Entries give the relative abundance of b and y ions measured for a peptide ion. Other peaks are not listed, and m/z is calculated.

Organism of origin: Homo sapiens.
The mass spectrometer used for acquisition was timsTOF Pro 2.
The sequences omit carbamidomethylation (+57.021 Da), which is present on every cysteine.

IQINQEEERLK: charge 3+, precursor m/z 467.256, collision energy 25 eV
moz 242.150, intensity 44, ann b2; moz 416.298, intensity 39, ann y3; moz 466.246, intensity 22, ann y7(2+); moz 523.267, intensity 34, ann y8(2+); moz 545.341, intensity 21, ann y4
moz 579.809, intensity 100, ann y9(2+); moz 627.328, intensity 29, ann b10(2+); moz 643.839, intensity 43, ann y10(2+); moz 674.383, intensity 29, ann y5; moz 803.426, intensity 28, ann y6
moz 931.484, intensity 49, ann y7; moz 1045.527, intensity 24, ann y8; moz 1158.611, intensity 27, ann y9

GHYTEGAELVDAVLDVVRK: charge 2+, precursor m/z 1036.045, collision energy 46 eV
moz 358.151, intensity 48, ann b3; moz 402.282, intensity 100, ann y3; moz 459.199, intensity 68, ann b4; moz 501.351, intensity 29, ann y4; moz 716.300, intensity 35, ann b7
moz 729.462, intensity 51, ann y6; moz 845.342, intensity 35, ann b8; moz 899.567, intensity 34, ann y8; moz 1014.594, intensity 44, ann y9; moz 1057.495, intensity 36, ann b10
moz 1113.663, intensity 68, ann y10; moz 1172.522, intensity 6, ann b11; moz 1570.738, intensity 33, ann b15

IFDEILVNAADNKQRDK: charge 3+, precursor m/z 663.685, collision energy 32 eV
moz 261.160, intensity 51, ann b2; moz 262.140, intensity 58, ann y2; moz 376.187, intensity 60, ann b3; moz 418.241, intensity 42, ann y3; moz 505.229, intensity 43, ann b4
moz 523.273, intensity 76, ann y9(2+); moz 546.299, intensity 76, ann y4; moz 580.294, intensity 44, ann y10(2+); moz 618.313, intensity 66, ann b5; moz 629.829, intensity 45, ann y11(2+)
moz 674.394, intensity 15, ann y5; moz 686.371, intensity 59, ann y12(2+); moz 742.913, intensity 72, ann y13(2+); moz 788.437, intensity 32, ann y6; moz 807.434, intensity 100, ann y14(2+)
moz 864.947, intensity 83, ann y15(2+); moz 903.464, intensity 22, ann y7; moz 938.482, intensity 42, ann y16(2+); moz 944.509, intensity 61, ann b8; moz 974.501, intensity 35, ann y8
moz 1045.538, intensity 53, ann y9; moz 1159.581, intensity 31, ann y10; moz 1258.650, intensity 36, ann y11; moz 1371.734, intensity 4, ann y12

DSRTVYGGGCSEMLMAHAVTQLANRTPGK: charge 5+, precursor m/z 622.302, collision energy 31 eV
moz 359.167, intensity 30, ann b3; moz 372.212, intensity 35, ann y7(2+); moz 390.188, intensity 34, ann b7(2+); moz 402.235, intensity 21, ann y4; moz 418.698, intensity 43, ann b8(2+)
moz 428.754, intensity 24, ann y8(2+); moz 447.209, intensity 29, ann b9(2+); moz 460.215, intensity 39, ann b4; moz 492.783, intensity 29, ann y9(2+); moz 543.307, intensity 27, ann y10(2+)
moz 559.283, intensity 55, ann b5; moz 592.841, intensity 34, ann y11(2+); moz 628.359, intensity 46, ann y12(2+); moz 635.262, intensity 27, ann b12(2+); moz 672.379, intensity 27, ann y6
moz 696.889, intensity 30, ann y13(2+); moz 700.782, intensity 34, ann b13(2+); moz 722.347, intensity 68, ann b6; moz 732.408, intensity 56, ann y14(2+); moz 743.416, intensity 29, ann y7
moz 779.368, intensity 63, ann b7; moz 797.928, intensity 81, ann y15(2+); moz 836.390, intensity 70, ann b8; moz 854.470, intensity 36, ann y16(2+); moz 856.500, intensity 31, ann y8
moz 893.411, intensity 100, ann b9; moz 919.990, intensity 15, ann y17(2+); moz 984.511, intensity 33, ann y18(2+); moz 984.559, intensity 27, ann y9; moz 1011.945, intensity 22, ann b19(2+)
moz 1028.027, intensity 31, ann y19(2+); moz 1053.442, intensity 16, ann b10; moz 1085.606, intensity 31, ann y10; moz 1108.043, intensity 28, ann y20(2+); moz 1165.064, intensity 27, ann y22(2+)
moz 1184.675, intensity 12, ann y11; moz 1255.712, intensity 36, ann y12; moz 1594.848, intensity 15, ann y15

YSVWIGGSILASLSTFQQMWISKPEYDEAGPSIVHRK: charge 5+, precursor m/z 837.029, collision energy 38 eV
moz 251.103, intensity 98, ann b2; moz 350.171, intensity 33, ann b3; moz 536.250, intensity 26, ann b4; moz 539.341, intensity 77, ann y4; moz 649.334, intensity 54, ann b5
moz 739.457, intensity 9, ann y6; moz 836.510, intensity 39, ann y7; moz 850.409, intensity 75, ann b8; moz 893.532, intensity 42, ann y8; moz 963.493, intensity 20, ann b9
moz 963.508, intensity 45, ann y17(2+); moz 1122.068, intensity 100, ann y19(2+); moz 1250.126, intensity 76, ann y21(2+)